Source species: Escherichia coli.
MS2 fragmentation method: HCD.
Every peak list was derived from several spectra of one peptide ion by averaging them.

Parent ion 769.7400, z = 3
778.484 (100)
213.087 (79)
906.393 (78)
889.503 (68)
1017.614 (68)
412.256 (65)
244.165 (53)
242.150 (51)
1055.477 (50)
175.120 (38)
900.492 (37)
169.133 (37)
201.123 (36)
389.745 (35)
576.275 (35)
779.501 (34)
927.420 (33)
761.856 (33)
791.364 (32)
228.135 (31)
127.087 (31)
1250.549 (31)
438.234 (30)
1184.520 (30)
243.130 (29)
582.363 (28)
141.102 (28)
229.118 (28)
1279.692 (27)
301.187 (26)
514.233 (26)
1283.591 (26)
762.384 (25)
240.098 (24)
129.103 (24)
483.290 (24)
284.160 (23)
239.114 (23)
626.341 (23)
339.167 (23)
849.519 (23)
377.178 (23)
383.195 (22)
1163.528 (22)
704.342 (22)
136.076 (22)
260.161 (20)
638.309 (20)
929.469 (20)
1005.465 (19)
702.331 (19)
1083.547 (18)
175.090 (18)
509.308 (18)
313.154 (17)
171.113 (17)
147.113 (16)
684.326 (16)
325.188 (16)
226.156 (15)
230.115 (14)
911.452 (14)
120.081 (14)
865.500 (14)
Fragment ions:
ion	m/z
y1-H2O	129.10
y1	147.11
y2-H2O	226.16
y5²⁺	242.15
y2	244.17
y8²⁺	389.75
y4	412.26
y5	483.29
y11²⁺	509.31
y6	582.36
y8	778.48
y8 iso1	779.50
y9	849.52
y19²⁺	889.50
b10-CH4SO	929.47
y11	1017.61
Proposed peptide: AM[+15.9949]PDVPPAPTPAEPAAPVVAPAPK (0.85)
PTMs: oxidation on M2; Matched intensity: 33%; Cleavages seen: 9 of 23; Protein match: Ribonuclease E (rne, P21513); Taxon: Escherichia coli